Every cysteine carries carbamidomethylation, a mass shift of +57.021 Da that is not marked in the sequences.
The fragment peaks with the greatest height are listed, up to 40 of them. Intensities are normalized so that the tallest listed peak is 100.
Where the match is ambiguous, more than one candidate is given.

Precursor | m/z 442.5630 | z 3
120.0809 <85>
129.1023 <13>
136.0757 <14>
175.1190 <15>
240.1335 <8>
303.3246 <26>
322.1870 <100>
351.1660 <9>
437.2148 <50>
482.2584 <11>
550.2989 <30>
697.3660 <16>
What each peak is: 120.0809 F immonium, 175.1190 y_1+, 240.1335 b_2-H2O+, 322.1870 y_2+, 437.2148 y_3+, 482.2584 b_4-H2O+, 550.2989 y_4+, 697.3660 y_5+
Best candidate: EKEIEFIDFR 0.99
Elemental formula: C61H92N14O19
Calculated monoisotopic mass: 1324.6663 Da
Precursor error: +0.6 ppm
Explained intensity: 84%
Bond coverage: 5 of 9
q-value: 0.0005
Protein match: Glutamine synthetase (glnA, B9L8G1)
Precursor neutral mass: 1324.667 Da
Residues whose order the peaks leave open: E1-E5

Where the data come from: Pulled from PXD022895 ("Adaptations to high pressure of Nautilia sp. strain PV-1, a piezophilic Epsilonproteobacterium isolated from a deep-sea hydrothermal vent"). Sample organism: Nautilia sp. PV-1. Experimental condition: strain: PV-1; material: cells; genome: NZ_CP026530. Protease for the digest: trypsin. Spectra were acquired on Q Exactive HF.